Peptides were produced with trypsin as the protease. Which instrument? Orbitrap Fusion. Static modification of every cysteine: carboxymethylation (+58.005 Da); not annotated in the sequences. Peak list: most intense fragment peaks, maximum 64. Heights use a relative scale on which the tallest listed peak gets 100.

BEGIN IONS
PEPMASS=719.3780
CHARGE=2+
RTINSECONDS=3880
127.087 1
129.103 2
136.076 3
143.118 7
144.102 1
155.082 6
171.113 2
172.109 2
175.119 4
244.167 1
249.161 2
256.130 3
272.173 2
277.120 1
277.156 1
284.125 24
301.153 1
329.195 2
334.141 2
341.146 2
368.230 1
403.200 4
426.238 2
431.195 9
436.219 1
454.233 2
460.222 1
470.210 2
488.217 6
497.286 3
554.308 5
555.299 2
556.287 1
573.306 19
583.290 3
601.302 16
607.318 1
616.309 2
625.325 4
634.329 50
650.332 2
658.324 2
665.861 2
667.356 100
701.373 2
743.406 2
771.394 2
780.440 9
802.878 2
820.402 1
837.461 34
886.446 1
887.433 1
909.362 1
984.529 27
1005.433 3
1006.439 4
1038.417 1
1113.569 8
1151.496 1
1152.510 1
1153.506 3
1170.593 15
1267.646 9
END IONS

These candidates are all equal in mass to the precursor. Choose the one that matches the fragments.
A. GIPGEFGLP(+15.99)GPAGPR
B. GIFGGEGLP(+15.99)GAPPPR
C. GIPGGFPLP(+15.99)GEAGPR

A, peptide GIPGEFGLP(+15.99)GPAGPR. Per candidate, the matched b and y ions number 17 for A, 5 for B and 8 for C.

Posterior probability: 0.90
Assignments:
m/z 127.09: int(PG-CO)
m/z 143.12: a2+
m/z 155.08: int(PG)
m/z 171.11: b2+
m/z 175.12: y1+
m/z 272.17: y2+
m/z 277.12: int(EF)
m/z 284.13: int(PGE)
m/z 329.20: y3+
m/z 334.14: int(GEF)
m/z 426.24: a5+
m/z 431.20: int(PGEF)
m/z 436.22: b5-H2O+
m/z 454.23: b5+
m/z 488.22: int(PGEFG)
m/z 497.29: y5+
m/z 554.31: y6+
m/z 573.31: a6+
m/z 583.29: b6-H2O+
m/z 601.30: b6+
m/z 625.33: y13-H2O++
m/z 634.33: y13++
m/z 650.33: y7-NH3+
m/z 658.32: b7+
m/z 667.36: y7+
m/z 780.44: y8+
m/z 837.46: y9+
m/z 984.53: y10+
m/z 1113.57: y11+
m/z 1170.59: y12+
m/z 1267.65: y13+